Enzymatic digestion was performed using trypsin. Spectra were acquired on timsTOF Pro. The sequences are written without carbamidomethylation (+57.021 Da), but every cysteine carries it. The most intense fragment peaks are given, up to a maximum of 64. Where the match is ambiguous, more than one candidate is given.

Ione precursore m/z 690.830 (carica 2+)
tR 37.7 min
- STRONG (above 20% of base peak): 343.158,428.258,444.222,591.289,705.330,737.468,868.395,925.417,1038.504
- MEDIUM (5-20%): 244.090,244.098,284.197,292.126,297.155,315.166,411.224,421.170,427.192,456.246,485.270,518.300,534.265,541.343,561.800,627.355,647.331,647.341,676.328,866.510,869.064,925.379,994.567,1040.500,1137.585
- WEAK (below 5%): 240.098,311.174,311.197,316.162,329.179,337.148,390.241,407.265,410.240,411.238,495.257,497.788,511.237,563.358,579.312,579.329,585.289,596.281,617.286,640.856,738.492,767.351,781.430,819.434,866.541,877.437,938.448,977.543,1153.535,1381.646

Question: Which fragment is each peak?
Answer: 444.222 y4, 591.289 y5 +F, 705.330 y6 +N, 868.395 y7 +Y, 925.417 y8 +G, 1038.504 y9 +L, 1137.585 y10 +V, 244.090 b3 +N[Deamidated]GA, 343.158 b4 +V, 456.246 b5 +L, 676.328 b7 +GY, 427.192 y4-NH3, 511.237 y9-NH3 2+, 495.257 b6-H2O, 315.166 a4, 284.197 internal AVL

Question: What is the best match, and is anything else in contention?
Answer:
- N[Deamidated]GAVLGYNFPGDR (firm)

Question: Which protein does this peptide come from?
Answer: Outer membrane protein assembly factor BamD (bamD, Q9A6U9), residues 233 to 245.

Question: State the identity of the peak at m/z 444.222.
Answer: The peak at m/z 444.222 is assigned to y4, which represents the last 4 residues (PGDR), charge 1+.